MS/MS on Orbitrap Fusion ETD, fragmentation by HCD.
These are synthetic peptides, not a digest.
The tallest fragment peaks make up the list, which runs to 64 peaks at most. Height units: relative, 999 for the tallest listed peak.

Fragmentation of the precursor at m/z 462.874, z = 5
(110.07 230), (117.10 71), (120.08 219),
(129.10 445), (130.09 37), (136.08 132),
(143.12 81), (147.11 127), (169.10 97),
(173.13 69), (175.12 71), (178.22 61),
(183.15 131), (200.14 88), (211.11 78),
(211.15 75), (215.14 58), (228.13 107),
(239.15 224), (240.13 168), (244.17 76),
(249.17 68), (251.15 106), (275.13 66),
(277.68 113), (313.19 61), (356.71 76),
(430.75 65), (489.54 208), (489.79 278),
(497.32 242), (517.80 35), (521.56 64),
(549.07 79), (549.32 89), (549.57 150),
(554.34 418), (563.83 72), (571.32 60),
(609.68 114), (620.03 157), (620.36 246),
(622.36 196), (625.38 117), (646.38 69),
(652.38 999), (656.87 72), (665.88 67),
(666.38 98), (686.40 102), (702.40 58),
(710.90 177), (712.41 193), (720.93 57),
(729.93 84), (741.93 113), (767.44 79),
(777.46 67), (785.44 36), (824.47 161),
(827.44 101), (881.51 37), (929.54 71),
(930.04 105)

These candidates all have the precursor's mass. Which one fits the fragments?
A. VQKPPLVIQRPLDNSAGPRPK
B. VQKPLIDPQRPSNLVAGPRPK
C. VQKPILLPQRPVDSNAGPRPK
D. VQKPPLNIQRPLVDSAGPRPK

Candidate D: VQKPPLNIQRPLVDSAGPRPK.

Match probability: 99%
Peak assignments:
129.10: y1-H2O
130.09: y1-NH3
147.11: y1
183.15: int PL-CO
200.14: a2
211.11: b2-NH3
211.15: int PL
228.13: b2
244.17: y2
249.17: y4++
277.68: y5++
313.19: y6++
356.71: y7++
497.32: y4
554.34: y5
620.03: y17+++
620.36: y17+++ isotope
625.38: y6
652.38: y18+++
702.40: y13-NH3++
710.90: y13++
712.41: y7
767.44: y14++
777.46: b7
824.47: y15++
827.44: y8
929.54: y17++
930.04: y17++ isotope